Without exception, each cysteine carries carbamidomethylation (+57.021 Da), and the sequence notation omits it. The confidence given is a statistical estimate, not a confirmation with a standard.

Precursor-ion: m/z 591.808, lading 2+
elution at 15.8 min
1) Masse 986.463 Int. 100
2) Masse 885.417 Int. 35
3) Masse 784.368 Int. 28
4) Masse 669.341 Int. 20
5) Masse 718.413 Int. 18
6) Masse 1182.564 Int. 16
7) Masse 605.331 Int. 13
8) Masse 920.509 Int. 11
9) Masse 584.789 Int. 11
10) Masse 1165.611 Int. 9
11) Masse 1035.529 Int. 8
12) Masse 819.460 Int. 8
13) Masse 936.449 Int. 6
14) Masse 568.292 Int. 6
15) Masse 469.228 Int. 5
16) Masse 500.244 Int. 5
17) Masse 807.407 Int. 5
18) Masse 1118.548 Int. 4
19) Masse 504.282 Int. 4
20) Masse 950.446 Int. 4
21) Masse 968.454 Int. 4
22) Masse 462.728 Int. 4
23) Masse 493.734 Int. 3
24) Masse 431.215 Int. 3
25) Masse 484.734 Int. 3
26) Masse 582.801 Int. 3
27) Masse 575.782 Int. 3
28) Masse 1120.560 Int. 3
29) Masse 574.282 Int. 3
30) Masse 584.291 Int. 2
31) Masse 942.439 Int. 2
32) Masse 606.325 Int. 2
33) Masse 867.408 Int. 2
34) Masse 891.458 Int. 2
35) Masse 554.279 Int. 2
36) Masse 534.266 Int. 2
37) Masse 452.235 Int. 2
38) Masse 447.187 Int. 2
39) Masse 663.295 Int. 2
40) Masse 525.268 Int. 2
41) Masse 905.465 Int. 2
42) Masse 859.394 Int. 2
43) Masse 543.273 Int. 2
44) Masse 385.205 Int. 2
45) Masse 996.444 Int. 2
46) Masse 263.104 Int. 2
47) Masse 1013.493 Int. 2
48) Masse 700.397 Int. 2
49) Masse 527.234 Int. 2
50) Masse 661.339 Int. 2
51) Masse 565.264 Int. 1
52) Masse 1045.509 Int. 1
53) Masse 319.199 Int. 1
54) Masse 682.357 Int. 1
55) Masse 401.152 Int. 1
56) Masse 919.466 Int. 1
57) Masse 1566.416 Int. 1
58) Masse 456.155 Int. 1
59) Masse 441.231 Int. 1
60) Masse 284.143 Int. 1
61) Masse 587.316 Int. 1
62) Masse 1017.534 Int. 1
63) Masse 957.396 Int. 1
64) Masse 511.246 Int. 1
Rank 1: FDTTLTGQATK
Confidence: 0.99
Modified residues: none
Chemical formula: C51H83N13O19
Monoisotopic mass: 1181.5928 Da
Observed mass: 1181.601 Da
Residues whose order the peaks leave open: G7-Q8, A9-K11
What each peak is: 263.104 (b2+); 319.199 (y3+); 447.187 (b4-H2O+); 504.282 (y5+); 582.801 (precursor-H2O++); 587.316 (y6-H2O+); 605.331 (y6+); 700.397 (y7-H2O+); 718.413 (y7+); 819.460 (y8+); 920.509 (y9+); 1017.534 (y10-H2O+); 1035.529 (y10+)

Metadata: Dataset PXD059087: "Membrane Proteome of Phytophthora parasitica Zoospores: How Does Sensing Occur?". Species sampled: Phytophthora nicotianae. Sample details: material: zoospore flagella membrane fraction; time: zoospore stage; medium: V8 liquid medium, then 2% water agar for 7 days, zoospores released in water; extract: membrane-enriched (Mem-PER), SDS-PAGE gel band in-gel tryptic digest. Protease used: trypsin. The data come from timsTOF Pro.